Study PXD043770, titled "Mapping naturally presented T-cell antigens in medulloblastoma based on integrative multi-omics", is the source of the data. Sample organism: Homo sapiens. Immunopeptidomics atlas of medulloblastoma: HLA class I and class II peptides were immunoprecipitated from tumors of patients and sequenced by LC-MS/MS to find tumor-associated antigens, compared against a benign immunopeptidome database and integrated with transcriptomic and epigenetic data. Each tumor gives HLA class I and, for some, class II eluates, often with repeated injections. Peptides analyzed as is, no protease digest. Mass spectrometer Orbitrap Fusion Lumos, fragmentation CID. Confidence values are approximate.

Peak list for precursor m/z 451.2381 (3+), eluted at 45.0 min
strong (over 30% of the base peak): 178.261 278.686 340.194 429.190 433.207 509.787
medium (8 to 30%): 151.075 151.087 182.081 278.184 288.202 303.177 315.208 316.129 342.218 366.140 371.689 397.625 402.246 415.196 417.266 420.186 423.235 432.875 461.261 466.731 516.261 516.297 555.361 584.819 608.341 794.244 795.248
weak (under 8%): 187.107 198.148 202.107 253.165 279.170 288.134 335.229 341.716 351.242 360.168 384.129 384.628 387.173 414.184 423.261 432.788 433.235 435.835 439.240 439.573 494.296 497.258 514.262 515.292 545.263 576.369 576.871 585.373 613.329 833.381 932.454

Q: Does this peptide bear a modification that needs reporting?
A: No, there is none to report.

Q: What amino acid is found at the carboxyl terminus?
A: Arginine, written R.

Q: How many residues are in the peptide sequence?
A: Residues: 11.

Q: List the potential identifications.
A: {"EGFPYEKVVQR": "99%"}

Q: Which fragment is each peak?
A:
mz,ion
303.177,y2+
315.208,y5++
316.129,b3-H2O+
340.194,y8+++
402.246,y3+
461.261,y7++
466.731,b8-H2O++
509.787,y8++
516.261,b9-H2O++
833.381,b7-H2O+
932.454,b8-H2O+